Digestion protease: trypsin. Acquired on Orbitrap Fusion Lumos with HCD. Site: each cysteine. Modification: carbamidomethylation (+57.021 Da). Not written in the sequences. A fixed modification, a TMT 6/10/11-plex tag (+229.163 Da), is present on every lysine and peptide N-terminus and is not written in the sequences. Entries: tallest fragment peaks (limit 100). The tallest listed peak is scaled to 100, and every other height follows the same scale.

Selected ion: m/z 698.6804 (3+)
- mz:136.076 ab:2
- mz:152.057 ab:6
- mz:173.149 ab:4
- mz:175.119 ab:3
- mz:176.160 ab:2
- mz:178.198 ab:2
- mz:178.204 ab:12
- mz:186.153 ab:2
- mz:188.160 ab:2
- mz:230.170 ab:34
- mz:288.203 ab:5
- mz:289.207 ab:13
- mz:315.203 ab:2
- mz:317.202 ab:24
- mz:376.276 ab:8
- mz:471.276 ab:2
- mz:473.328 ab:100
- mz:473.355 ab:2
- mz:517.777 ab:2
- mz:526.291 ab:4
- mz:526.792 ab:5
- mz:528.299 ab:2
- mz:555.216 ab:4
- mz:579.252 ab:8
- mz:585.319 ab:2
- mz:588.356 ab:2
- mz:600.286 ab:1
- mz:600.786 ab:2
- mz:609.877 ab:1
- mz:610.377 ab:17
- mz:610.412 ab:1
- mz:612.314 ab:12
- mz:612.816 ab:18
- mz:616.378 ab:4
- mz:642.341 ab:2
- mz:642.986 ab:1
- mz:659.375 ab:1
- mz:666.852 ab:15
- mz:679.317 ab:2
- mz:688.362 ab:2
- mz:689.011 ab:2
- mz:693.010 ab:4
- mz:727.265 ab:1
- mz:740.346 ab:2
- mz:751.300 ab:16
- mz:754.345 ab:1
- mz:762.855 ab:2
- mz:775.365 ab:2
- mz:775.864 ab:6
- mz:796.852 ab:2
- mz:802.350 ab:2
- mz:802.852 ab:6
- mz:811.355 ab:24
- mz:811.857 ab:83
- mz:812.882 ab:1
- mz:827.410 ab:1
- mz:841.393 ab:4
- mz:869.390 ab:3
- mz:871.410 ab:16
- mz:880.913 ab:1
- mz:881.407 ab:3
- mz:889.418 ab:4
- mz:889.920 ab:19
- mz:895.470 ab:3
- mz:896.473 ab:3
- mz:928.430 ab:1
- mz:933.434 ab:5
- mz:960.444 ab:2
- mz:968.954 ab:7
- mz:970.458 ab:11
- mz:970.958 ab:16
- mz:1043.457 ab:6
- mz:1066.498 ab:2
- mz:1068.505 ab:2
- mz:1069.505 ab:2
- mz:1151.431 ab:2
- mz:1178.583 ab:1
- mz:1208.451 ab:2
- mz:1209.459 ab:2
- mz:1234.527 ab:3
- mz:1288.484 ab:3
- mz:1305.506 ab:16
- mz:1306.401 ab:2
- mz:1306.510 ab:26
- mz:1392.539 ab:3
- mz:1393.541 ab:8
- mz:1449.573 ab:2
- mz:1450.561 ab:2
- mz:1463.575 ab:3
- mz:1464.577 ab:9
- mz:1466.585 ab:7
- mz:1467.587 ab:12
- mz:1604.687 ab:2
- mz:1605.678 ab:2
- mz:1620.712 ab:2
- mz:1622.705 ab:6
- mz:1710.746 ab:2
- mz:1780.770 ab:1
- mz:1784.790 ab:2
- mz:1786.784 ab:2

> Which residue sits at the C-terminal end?
The residue is lysine (K).

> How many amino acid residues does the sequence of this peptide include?
Peptide length = 17 residues.

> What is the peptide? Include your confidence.
SPGGGGNDGDRGSYDPK
Certainty: 99%

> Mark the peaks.
136.076 = imm. Y; 230.170 = tag ion; 289.207 = a1; 317.202 = b1; 376.276 = y1; 471.276 = b3; 473.328 = y2; 517.777 = y7-NH3^2+; 526.291 = y7^2+; 526.792 = y7^2+ isotope; 528.299 = b4; 585.319 = b5; 588.356 = y3; 600.286 = b11^2+; 600.786 = b11^2+ isotope; 612.314 = y9^2+; 642.341 = b6; 693.010 = precursor-NH3^3+; 775.365 = y13-NH3^2+; 802.350 = b15-H2O^2+; 811.355 = b15^2+; 871.410 = b8; 880.913 = y16-NH3^2+; 889.418 = y16^2+; 895.470 = y6; 896.473 = y6 isotope; 928.430 = b9; 1043.457 = b10; 1604.687 = b15-NH3; 1605.678 = b15-NH3 isotope

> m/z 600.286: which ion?
For m/z 600.286, the assignment is b11^2+: the first 11 residues (SPGGGGNDGDR), charge 2+.